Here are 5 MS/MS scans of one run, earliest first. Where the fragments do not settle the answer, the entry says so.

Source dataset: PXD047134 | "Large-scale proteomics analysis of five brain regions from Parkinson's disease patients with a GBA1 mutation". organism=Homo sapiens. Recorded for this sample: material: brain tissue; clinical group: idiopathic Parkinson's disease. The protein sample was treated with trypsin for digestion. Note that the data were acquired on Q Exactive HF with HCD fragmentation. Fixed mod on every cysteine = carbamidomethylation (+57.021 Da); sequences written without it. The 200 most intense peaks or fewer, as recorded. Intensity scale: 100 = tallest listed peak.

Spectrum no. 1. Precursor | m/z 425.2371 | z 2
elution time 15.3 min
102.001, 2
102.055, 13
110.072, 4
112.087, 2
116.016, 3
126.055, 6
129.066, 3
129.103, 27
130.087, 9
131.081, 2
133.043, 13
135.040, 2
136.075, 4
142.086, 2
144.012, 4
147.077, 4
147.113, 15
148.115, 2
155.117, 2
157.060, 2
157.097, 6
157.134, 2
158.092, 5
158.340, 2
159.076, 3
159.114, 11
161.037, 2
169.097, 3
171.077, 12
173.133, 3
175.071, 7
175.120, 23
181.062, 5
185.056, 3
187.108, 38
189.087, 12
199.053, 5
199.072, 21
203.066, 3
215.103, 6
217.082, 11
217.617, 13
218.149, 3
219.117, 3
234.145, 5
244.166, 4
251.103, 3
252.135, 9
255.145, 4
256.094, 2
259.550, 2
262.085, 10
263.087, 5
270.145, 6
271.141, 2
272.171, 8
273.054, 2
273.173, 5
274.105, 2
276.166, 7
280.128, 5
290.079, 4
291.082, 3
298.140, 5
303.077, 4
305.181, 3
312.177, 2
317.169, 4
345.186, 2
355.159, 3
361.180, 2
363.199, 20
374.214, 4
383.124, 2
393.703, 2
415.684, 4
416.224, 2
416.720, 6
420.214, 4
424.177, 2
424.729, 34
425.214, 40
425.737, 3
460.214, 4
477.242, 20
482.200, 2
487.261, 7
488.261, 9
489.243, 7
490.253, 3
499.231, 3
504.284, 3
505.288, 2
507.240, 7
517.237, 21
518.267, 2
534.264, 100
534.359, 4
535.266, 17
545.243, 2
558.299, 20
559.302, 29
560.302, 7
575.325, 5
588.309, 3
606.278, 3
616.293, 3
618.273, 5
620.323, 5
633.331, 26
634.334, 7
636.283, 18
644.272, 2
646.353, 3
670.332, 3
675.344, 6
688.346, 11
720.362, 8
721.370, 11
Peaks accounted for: none
Suggested sequence: no confident match

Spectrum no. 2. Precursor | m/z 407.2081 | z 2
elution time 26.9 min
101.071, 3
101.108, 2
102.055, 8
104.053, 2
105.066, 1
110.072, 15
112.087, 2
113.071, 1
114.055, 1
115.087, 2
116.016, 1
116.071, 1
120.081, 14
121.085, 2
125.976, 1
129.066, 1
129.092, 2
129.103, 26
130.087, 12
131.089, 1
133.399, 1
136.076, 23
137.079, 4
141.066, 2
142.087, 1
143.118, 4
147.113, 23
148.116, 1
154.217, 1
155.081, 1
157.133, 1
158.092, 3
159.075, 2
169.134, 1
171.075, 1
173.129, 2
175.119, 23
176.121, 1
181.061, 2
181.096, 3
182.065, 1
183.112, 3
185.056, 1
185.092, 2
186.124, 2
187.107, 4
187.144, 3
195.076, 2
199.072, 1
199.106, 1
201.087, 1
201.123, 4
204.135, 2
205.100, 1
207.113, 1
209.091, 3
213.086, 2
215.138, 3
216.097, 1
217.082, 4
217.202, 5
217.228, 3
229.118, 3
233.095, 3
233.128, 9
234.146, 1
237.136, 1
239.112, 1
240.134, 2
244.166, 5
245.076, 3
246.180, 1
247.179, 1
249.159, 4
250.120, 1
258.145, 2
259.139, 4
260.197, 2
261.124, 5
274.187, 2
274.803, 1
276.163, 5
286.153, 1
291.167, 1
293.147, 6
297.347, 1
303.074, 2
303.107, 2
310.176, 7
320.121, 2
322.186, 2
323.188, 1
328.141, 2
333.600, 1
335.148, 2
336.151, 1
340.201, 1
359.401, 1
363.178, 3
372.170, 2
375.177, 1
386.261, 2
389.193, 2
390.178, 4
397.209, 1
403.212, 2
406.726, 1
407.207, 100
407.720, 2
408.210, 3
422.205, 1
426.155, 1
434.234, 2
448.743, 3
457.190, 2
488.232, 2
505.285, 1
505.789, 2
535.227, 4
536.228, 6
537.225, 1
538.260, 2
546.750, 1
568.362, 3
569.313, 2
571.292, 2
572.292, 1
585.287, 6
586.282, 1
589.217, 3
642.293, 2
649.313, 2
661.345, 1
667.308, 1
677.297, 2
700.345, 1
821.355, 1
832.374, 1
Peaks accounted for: none
Suggested sequence: no peptide assigned

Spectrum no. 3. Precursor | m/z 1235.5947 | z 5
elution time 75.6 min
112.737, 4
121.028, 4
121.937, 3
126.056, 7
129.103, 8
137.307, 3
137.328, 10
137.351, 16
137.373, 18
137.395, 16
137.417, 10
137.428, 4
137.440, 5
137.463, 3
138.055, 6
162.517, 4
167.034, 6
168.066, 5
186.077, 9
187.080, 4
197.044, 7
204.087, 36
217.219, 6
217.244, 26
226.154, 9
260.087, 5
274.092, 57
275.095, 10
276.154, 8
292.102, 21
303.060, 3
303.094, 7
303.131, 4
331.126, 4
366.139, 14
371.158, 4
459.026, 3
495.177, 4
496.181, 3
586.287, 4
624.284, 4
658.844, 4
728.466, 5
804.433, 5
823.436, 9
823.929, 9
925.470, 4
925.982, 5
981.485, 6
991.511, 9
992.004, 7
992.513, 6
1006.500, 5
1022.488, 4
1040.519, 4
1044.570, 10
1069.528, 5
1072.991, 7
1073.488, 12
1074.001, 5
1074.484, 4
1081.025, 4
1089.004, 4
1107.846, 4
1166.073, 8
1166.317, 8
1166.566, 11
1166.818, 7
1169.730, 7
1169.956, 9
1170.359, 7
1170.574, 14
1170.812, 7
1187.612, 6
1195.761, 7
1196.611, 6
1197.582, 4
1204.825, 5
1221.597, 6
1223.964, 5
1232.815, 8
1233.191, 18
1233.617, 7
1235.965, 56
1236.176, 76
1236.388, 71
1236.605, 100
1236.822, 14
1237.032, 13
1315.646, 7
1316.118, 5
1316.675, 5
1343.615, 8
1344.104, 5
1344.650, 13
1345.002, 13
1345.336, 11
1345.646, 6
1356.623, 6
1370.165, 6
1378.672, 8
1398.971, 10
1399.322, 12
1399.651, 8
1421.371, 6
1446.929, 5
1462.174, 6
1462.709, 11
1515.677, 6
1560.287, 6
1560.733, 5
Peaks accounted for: none
Suggested sequence: not identified

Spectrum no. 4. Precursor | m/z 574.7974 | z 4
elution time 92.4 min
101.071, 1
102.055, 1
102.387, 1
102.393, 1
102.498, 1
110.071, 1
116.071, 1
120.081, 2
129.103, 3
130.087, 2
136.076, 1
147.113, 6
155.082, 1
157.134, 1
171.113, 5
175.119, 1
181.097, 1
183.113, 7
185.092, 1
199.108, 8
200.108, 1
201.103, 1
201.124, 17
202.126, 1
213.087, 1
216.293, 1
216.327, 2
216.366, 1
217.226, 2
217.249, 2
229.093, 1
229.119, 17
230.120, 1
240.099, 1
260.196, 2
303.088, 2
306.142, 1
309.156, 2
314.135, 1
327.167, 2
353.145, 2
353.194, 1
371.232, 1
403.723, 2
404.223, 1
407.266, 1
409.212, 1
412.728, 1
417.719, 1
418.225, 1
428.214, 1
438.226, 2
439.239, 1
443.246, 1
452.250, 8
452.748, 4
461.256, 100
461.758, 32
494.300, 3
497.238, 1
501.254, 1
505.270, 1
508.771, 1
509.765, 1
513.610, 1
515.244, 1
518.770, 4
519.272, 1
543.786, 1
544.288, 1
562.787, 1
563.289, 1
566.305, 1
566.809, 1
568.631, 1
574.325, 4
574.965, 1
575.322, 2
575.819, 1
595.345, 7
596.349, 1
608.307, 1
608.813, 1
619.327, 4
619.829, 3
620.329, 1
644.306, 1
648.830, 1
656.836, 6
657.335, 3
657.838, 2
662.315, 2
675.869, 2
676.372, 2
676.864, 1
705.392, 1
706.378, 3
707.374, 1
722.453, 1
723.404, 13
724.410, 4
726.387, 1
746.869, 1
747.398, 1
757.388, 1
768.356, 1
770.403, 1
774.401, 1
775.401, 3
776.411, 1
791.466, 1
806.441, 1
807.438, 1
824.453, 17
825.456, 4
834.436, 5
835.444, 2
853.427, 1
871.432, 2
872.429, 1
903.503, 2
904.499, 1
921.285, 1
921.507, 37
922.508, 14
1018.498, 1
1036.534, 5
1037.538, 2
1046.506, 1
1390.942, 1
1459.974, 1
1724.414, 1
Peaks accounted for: none
Suggested sequence: unknown
A peptide near this m/z would explain some peaks: LDPTQTSFLK [z=2] - 147.113 y1, 229.119 b2, 260.196 y2, 407.266 y3, 494.300 y4, 595.345 y5, 723.404 y6, 824.453 y7, 921.507 y8, 1036.534 y9

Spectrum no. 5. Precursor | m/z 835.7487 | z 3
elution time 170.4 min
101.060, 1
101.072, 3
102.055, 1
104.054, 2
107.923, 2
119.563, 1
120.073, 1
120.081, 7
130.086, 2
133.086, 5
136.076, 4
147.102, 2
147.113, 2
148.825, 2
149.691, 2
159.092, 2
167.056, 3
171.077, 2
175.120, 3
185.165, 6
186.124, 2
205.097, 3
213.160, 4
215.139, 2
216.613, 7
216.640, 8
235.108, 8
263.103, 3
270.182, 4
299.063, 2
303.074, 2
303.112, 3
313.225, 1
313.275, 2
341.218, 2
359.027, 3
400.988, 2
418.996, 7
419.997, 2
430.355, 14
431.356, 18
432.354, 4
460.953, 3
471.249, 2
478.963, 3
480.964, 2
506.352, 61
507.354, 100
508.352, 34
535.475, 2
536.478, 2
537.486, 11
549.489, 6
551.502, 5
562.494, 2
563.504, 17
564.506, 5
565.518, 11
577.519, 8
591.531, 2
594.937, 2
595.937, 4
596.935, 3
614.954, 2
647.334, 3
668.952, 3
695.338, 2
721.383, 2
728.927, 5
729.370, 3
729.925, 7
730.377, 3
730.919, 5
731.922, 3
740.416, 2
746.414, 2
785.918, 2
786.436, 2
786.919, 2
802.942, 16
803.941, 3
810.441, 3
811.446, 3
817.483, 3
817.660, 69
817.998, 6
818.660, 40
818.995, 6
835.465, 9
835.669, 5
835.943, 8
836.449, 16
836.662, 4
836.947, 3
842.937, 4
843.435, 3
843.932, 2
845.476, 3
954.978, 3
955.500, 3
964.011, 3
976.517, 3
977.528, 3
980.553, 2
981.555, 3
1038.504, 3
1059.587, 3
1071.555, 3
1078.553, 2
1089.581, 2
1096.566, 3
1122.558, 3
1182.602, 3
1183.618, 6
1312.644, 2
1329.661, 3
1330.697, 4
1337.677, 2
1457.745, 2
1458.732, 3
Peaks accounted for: none
Suggested sequence: unidentified